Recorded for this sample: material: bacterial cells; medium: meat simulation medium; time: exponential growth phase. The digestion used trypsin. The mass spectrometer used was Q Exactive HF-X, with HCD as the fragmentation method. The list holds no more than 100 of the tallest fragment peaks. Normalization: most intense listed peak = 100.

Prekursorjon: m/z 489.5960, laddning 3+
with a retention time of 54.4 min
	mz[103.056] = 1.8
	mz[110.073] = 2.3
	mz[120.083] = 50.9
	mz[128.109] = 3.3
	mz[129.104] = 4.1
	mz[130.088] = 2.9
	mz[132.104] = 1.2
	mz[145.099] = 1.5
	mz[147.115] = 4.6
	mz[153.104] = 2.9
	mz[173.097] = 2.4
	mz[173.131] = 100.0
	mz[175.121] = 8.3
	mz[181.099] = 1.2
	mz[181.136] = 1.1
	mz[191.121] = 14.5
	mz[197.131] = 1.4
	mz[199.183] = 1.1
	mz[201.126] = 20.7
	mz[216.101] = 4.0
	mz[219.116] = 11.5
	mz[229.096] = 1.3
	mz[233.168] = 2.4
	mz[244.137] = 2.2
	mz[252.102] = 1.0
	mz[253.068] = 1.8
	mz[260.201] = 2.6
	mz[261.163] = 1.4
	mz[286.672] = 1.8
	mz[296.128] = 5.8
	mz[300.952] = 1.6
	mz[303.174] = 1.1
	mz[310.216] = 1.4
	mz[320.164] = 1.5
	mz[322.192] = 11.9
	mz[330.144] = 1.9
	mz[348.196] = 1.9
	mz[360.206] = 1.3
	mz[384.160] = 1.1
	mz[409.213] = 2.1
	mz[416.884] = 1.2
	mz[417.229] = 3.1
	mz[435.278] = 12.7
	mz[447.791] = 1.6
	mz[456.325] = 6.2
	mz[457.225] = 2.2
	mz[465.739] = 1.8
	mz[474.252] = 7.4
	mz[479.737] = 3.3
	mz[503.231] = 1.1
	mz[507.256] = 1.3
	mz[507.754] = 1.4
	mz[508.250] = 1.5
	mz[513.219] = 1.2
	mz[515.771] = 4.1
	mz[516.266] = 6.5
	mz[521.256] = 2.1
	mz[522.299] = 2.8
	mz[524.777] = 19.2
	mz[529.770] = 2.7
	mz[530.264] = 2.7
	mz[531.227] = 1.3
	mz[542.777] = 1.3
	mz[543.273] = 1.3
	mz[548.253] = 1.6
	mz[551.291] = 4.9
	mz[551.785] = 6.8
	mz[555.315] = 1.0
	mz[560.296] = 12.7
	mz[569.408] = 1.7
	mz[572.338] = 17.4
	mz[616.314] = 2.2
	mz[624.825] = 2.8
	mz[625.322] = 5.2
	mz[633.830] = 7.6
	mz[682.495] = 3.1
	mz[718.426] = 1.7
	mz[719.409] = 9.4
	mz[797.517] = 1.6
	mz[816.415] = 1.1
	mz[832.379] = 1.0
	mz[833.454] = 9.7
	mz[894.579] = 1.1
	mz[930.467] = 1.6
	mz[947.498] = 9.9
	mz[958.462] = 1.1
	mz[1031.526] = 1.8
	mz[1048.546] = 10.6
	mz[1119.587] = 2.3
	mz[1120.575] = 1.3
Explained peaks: 175.121 is y1, 322.192 is y2, 435.278 is y3, 572.338 is y4, 286.672 is y4++, 719.409 is y5, 360.206 is y5++, 833.454 is y6, 417.229 is y6++, 947.498 is y7, 474.252 is y7++, 1048.546 is y8, 524.777 is y8++, 1119.587 is y9, 560.296 is y9++, 633.830 is y10++, 201.126 is b2, 348.196 is b3, 555.315 is y4-NH3, 930.467 is y7-NH3, 465.739 is y7-NH3++, 1031.526 is y8-NH3, 515.771 is y8-H2O++, 516.266 is y8-NH3++, 551.291 is y9-H2O++, 551.785 is y9-NH3++, 624.825 is y10-H2O++, 625.322 is y10-NH3++, 616.314 is b6-H2O, 507.754 is b9-H2O++, 173.131 is a2, 191.121 is internal-FA-CO, 216.101 is internal-TN, 219.116 is internal-FA, 229.096 is internal-NN, 233.168 is internal-LF-CO, 261.163 is internal-LF, 320.164 is internal-FAT, 330.144 is internal-TNN, 110.073 is imm. H, 120.083 is imm. F
Potential peptides:
* SLFATNNFHLFR: 0.99
Precursor mass error: +13.3 ppm
Matched intensity: 80%
Backbone bonds with an ion: 10 of 11
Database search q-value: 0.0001
Precursor neutral mass: 1465.766 Da